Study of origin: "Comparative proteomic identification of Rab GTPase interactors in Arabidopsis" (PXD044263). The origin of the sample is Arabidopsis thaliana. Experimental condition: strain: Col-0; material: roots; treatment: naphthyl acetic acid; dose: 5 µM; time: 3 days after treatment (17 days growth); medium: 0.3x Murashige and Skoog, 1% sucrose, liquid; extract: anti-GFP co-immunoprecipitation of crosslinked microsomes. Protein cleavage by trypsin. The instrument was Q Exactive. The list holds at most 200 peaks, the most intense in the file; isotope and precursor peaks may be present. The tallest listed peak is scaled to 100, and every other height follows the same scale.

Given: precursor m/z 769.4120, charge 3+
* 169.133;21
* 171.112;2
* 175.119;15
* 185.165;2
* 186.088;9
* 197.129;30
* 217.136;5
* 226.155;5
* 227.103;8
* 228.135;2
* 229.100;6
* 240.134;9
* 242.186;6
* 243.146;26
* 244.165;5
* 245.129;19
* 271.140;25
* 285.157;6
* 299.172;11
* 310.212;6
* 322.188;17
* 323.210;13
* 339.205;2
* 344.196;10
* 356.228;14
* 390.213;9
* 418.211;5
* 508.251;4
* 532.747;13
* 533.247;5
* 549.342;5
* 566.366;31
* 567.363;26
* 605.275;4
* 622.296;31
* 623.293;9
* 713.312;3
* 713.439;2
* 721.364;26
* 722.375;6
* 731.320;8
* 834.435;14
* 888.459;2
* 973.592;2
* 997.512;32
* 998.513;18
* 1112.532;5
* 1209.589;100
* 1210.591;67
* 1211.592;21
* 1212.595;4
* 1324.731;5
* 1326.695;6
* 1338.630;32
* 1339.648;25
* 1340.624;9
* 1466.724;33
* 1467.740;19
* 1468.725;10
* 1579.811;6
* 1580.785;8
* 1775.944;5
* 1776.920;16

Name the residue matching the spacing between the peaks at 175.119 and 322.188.
The gap equals 147.069 and corresponds to phenylalanine (F), which has a residue mass of 147.068.

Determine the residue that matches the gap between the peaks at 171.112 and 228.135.
Gap of 57.023 observed, consistent with residue mass 57.021 for glycine (G).

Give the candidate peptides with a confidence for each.
IGGGVFPVIKEPDYLVNGEFR
How sure: firm, 99%

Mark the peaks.
175.119 y1+
322.188 y2+
508.251 y4+
622.296 y5+
721.364 y6+
834.435 y7+
997.512 y8+
1112.532 y9+
1209.589 y10+
1338.630 y11+
1466.724 y12+
1579.811 y13+
1775.944 y15+
888.459 y15++
171.112 b2+
228.135 b3+
285.157 b4+
605.275 y5-NH3+
169.133 internal-PV-CO
197.129 internal-PV
217.136 internal-FP-CO
227.103 internal-EP
242.186 internal-IK
245.129 internal-FP
271.140 internal-VNG
310.212 internal-PVI
344.196 internal-VFP
998.513 y8+ iso1
1210.591 y10+ iso1
1211.592 y10+ iso2
1212.595 y10+ iso3
1467.740 y12+ iso1